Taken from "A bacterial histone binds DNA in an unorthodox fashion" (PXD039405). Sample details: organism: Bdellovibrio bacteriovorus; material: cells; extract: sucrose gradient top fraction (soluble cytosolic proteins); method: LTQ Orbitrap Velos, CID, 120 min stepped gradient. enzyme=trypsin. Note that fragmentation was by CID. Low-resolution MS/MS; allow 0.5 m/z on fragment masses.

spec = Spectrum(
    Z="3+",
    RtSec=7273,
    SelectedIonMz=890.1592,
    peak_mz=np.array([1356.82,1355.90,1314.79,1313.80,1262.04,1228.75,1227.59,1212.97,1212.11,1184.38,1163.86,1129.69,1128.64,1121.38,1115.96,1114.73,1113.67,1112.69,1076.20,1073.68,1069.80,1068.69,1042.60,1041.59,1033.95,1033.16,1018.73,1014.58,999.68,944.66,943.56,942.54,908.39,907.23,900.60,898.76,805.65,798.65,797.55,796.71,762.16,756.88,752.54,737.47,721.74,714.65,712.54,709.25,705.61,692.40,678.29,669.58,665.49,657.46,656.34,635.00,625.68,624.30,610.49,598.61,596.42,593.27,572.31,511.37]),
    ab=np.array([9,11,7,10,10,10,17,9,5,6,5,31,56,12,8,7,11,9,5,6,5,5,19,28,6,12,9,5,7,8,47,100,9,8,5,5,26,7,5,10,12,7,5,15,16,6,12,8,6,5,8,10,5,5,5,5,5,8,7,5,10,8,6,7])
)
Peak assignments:
942.54  y9
1041.59  y10 +V
1128.64  y11 +S
1227.59  y12 +V
1355.90  y13 +Q
1121.38  y21++
624.30  b6
737.47  b7 +I
999.68  b9 +FD
1113.67  b10 +N
1313.80  b12 +TV
657.46  b12++
721.74  b13++ +Q
1212.11  b23++
1262.04  b24++ +V
669.58  y13-H2O++
712.54  b13-H2O++
762.16  b14-H2O++
805.65  b15-H2O++
596.42  a6
943.56  y9 M+1
1042.60  y10 M+1
1114.73  b10 M+1
1129.69  y11 M+1
1228.75  y12 M+1
1314.79  b12 M+1
1356.82  y13 M+1
Match: IGK(cm)APVIFDNTVQVSVSPANEVVVK
Estimated probability: 0.70
Alternatives: none in contention